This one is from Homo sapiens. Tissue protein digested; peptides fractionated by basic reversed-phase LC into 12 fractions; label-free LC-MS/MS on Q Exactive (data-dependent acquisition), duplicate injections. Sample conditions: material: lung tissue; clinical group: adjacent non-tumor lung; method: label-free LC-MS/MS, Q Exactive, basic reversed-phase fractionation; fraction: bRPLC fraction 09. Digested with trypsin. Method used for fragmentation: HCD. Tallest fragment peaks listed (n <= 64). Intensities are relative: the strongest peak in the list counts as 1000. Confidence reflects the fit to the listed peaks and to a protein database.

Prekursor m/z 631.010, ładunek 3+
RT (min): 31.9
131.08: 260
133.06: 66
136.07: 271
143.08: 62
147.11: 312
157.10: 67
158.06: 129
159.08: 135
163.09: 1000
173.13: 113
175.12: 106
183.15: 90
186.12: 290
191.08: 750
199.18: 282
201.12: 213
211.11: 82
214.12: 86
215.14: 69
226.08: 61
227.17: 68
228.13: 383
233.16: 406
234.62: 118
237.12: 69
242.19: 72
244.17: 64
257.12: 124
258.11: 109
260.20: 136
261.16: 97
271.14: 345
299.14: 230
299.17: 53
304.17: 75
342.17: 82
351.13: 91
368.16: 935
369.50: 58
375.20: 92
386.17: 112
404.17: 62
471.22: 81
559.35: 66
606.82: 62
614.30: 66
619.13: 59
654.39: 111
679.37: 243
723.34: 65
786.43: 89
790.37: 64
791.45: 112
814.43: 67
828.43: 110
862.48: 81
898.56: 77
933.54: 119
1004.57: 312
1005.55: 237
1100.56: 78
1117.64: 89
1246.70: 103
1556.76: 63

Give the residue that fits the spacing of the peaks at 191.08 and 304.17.
Subtraction gives 113.09, which matches the residue mass of leucine or isoleucine (L/I) (113.08).

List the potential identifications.
[Carbamyl]-FLNVQELAAAHHEKLK (confidence 0.99)

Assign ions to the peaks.
- y1, 147.11
- y2, 260.20
- y5, 654.39
- y6, 791.45
- y7, 862.48
- y8, 933.54
- y9, 1004.57
- y10, 1117.64
- y11, 1246.70
- b1, 191.08
- b2, 304.17
- b10, 1100.56
- y2-H2O, 242.19
- y12-NH3++, 679.37
- a1, 163.09
- internal AAA, 214.12
- internal HHE, 404.17
- internal NVQE, 471.22

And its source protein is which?
Spectrin alpha chain, erythrocytic 1 (SPTA1, P02549), residues 1695 to 1710.